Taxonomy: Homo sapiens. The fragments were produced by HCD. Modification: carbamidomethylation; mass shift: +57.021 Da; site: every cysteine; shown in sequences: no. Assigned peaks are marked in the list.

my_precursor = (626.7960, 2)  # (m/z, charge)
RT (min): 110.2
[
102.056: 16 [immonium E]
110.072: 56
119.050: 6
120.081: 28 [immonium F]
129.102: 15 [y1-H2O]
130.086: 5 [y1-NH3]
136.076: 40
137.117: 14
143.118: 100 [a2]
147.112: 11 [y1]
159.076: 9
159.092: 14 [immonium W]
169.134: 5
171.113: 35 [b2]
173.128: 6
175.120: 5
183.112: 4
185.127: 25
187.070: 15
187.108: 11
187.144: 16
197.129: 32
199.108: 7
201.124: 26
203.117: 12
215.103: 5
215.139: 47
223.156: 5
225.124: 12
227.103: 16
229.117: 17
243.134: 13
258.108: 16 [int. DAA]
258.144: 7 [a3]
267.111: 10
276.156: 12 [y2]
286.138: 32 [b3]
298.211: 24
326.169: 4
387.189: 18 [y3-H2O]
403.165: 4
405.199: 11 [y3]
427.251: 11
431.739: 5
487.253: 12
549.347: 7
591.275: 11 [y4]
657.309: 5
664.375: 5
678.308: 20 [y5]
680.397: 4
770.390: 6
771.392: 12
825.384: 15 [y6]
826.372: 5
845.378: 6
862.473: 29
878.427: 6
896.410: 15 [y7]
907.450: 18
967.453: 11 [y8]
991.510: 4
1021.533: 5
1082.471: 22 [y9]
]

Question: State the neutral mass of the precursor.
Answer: Computed: 1251.577 Da. Method: (m/z − 1.00728) × 2.

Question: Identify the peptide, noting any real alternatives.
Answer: {"AVDAAFSWEEK": "99%"}

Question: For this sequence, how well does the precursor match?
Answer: Theoretical m/z 626.7959; mass error +0.2 ppm.

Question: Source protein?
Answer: Hemopexin (HPX, P02790), residues 307 to 317.